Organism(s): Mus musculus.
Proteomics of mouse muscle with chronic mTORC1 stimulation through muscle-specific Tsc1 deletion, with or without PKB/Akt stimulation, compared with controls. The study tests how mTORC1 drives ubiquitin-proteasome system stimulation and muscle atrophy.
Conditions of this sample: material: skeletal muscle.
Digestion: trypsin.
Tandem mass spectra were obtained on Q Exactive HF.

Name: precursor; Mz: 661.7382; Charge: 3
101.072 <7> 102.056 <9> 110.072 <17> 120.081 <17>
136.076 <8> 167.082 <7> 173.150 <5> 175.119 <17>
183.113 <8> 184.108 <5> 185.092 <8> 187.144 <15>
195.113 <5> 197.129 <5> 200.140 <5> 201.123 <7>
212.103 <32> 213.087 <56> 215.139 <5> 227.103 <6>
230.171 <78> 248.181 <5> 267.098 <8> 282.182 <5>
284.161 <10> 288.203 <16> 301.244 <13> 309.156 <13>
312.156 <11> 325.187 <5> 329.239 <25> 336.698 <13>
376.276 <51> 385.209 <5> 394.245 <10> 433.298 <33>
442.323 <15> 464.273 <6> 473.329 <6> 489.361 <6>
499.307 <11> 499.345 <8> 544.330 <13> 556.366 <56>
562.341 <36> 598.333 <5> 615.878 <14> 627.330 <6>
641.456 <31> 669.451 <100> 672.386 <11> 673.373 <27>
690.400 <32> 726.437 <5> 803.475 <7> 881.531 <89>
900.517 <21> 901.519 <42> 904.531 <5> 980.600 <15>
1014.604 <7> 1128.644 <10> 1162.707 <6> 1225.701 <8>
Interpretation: [TMT6plex]-VLGGLPDVVTIQEGK[TMT6plex] (firm, 99%)
Molecular formula: C84[13C]8H157N19[15N]2O26; Mass error: +5.5 ppm; Cleavages seen: 12 of 14; Organism: Mus musculus; Precursor neutral mass: 1982.193 Da; Order not shown by the fragments: P6-D7, T10-I11
Interpreted peaks: b5 669.451, b7 881.531, intact tag 230.171, int PD 213.087, b4 556.366, y1 376.276, y3 562.341, y2 433.298, y4 690.400, a5 641.456, y4-NH3 673.373, b1 329.239, b8 980.600, int TI-CO 187.144, b2 442.323, a1 301.244, y4-H2O^2+ 336.698, y3-H2O 544.330, int PDV 312.156, y4-H2O 672.386, imm(E) 102.056, int VT-H2O 183.113, b3 499.345, int PD-CO 185.092, imm(Q) 101.072, int VT 201.123, b10-H2O 1162.707, y6 904.531, int TI-H2O 197.129, int GGLP 325.187, int TI 215.139